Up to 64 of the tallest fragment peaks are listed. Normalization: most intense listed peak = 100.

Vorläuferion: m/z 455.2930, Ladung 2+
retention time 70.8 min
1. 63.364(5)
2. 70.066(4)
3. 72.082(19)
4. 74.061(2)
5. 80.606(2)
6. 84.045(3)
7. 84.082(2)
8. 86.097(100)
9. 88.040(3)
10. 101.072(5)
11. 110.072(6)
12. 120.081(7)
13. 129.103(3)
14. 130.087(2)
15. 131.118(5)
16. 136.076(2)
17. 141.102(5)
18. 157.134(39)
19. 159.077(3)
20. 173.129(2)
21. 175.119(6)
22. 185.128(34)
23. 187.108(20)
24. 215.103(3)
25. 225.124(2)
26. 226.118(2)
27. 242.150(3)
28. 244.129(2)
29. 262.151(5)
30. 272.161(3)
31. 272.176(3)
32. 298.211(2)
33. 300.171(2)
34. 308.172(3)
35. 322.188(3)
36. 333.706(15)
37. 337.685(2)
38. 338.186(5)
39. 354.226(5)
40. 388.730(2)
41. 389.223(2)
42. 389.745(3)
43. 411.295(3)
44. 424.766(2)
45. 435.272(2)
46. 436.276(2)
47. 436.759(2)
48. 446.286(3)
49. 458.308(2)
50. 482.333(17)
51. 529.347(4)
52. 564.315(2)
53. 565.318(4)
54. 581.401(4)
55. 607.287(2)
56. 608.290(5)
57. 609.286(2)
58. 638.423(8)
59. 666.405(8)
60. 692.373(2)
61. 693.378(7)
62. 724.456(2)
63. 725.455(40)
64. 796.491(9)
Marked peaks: 298.21 y_2+, 411.30 y_3+, 482.33 y_4+, 581.40 y_5+, 638.42 y_6+, 796.49 y_8+, 185.13 b_2+, 272.16 b_3+, 725.46 b_8+, 354.23 y_7-H2O++, 389.75 y_8-H2O++, 157.13 a_2+, 446.29 precursor-H2O++, 159.08 internal AS, 226.12 internal SGV-H2O, 244.13 internal SGV, 72.08 imm V, 86.10 imm L/I
Candidate: LASGVALLR[Label:13C(6)15N(4)]
Reliability: 99%
Molecular formula: C34[13C]6H74N8[15N]4O11 | Calculated mass: 908.5683 Da | Error: +3.5 ppm | Cleavages seen: 8 of 8 | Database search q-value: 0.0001 | Protein: Heat shock protein 60A (Hsp60A, O02649) | Residues: 393-401 | Taxon: Drosophila melanogaster | Neutral mass: 908.571 Da

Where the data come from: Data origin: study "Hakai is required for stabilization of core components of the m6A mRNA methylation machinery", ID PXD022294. The sample is from Drosophila melanogaster. Sample conditions: strain: S2R+; material: cells; silac mix: Hakai knockdown (heavy) vs lacZ control knockdown (light), forward. Enzyme: trypsin. The peptide ions were fragmented by HCD; the mass spectrometer was Q Exactive Plus.